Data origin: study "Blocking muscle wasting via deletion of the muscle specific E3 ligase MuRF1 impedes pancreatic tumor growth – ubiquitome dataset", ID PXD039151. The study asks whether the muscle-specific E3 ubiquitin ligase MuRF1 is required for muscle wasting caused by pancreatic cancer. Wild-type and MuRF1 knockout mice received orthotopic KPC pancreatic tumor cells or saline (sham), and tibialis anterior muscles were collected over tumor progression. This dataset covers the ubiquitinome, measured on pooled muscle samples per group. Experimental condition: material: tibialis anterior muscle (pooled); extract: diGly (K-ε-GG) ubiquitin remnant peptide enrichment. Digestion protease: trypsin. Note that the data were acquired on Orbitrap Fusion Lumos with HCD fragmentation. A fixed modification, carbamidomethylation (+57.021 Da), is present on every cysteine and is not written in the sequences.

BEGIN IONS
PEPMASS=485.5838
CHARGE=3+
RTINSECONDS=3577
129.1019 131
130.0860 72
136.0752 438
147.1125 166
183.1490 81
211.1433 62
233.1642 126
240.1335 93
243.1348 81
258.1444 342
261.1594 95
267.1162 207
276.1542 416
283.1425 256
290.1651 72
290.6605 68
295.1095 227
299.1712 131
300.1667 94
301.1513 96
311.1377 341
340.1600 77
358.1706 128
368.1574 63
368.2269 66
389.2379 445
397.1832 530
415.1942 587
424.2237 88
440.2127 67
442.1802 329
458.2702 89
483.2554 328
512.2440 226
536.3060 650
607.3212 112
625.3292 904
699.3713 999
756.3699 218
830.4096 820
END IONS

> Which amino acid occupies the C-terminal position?
That is lysine (K).

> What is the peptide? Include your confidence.
GK[+114.0429]DPLMYFIEK, confident

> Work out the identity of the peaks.
147.11 (y1), 276.15 (y2), 389.24 (y3), 536.31 (y4), 699.37 (y5), 830.41 (y6), 300.17 (b2), 415.19 (b3), 512.24 (b4), 625.33 (b5), 756.37 (b6), 129.10 (y1-H2O), 130.09 (y1-NH3), 258.14 (y2-H2O), 283.14 (b2-NH3), 397.18 (b3-H2O), 607.32 (b5-H2O), 183.15 (int(PL-CO)), 211.14 (int(PL)), 233.16 (int(FI-CO)), 243.13 (int(IE)), 261.16 (int(FI)), 267.12 (int(MY-CO)), 295.11 (int(MY)), 311.14 (int(YF)), 358.17 (int(K[+114.0429]D)), 424.22 (int(YFI)), 442.18 (int(MYF)), 136.08 (imm Y)

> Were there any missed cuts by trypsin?
No missed cleavages.

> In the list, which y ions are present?
y1, y2, y3, y4, y5 and y6.